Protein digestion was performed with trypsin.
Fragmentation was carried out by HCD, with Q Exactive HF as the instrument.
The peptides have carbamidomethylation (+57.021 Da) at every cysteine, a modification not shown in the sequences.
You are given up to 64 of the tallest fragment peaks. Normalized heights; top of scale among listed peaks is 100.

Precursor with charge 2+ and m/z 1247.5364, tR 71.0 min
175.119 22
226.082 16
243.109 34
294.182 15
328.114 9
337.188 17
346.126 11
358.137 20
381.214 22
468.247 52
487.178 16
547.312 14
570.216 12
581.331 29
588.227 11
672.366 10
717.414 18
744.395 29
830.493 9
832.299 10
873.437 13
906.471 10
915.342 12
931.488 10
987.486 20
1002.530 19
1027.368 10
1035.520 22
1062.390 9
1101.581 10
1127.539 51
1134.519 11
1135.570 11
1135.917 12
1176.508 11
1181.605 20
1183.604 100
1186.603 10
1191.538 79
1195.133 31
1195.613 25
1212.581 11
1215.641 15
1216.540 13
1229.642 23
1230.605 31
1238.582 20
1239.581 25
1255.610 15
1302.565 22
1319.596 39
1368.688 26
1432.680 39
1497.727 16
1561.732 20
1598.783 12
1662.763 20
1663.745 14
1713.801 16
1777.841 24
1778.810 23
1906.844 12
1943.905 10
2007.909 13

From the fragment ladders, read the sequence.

Precursor at m/z 1247.5364 and 2+, hence neutral mass 2493.058 Da.

y ladder from the C-terminus, baseline water + proton = 19.018:
y2 294.182: +275.164 = a gap that may be F + K (this step gives no order)
y3 381.214: +87.032 = S
y4 468.247: +87.033 = S
y5 581.331: +113.084 = L/I
y6 744.395: +163.064 = Y
y7 873.437: +129.042 = E
y8 987.486: +114.049 = N
y9 1134.519: +147.033 = M(+15.99)
y10 1191.538: +57.019 = G
y11 1319.596: +128.058 = Q
y12 1432.680: +113.084 = L/I
y13 1561.732: +129.052 = E
y14 1662.763: +101.031 = T
y16 1906.844: +244.081 = a gap that may be D + E, or M(+15.99) + P (this step gives no order)
y17 2007.909: +101.065 = T
Interval from the last y ion to the full peptide (MH+): 486.16 = an open gap

With a proton (1.007) as the starting point, the b ladder from the N-terminus reads:
b2 243.109: +242.102 = a gap that may be N + Q (this step gives no order)
b3 358.137: +115.028 = D
b4 487.178: +129.041 = E
b5 588.227: +101.049 = T
b7 832.299: +244.072 = a gap that may be D + E, or M(+15.99) + P (this step gives no order)
b9 1062.390: +230.091 = a gap that may be E + T, or M + V (this step gives no order)

What the steps support is [242.102 Da]DET[244.072 Da]TELQGM(ox)NEYLSS[275.164 Da]; they leave the rest open. L stands for leucine or isoleucine, which have the same mass.

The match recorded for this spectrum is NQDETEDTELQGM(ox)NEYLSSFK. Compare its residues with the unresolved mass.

The gap of 242.102 is NQ, calculated 242.102.
The gap of 244.072 is ED, calculated 244.070.
The gap of 275.164 is FK, calculated 275.163.
Its calculated mass is 2493.049 Da, and the precursor gives 2493.058.

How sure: near certain, 99%
Ion assignments: 294.182 [y2], 381.214 [y3], 468.247 [y4], 581.331 [y5], 744.395 [y6], 873.437 [y7], 987.486 [y8], 1134.519 [y9], 1191.538 [y10], 1319.596 [y11], 1432.680 [y12], 1561.732 [y13], 1662.763 [y14], 1906.844 [y16], 2007.909 [y17], 243.109 [b2], 358.137 [b3], 487.178 [b4], 588.227 [b5], 832.299 [b7], 1062.390 [b9], 1127.539 [y10-CH4SO], 1302.565 [y11-NH3], 1368.688 [y12-CH4SO], 1497.727 [y13-CH4SO], 1598.783 [y14-CH4SO], 1713.801 [y15-CH4SO], 1943.905 [y17-CH4SO], 226.082 [b2-NH3], 570.216 [b5-H2O], 915.342 [b8-H2O], 328.114 [int DET-H2O], 346.126 [int DET]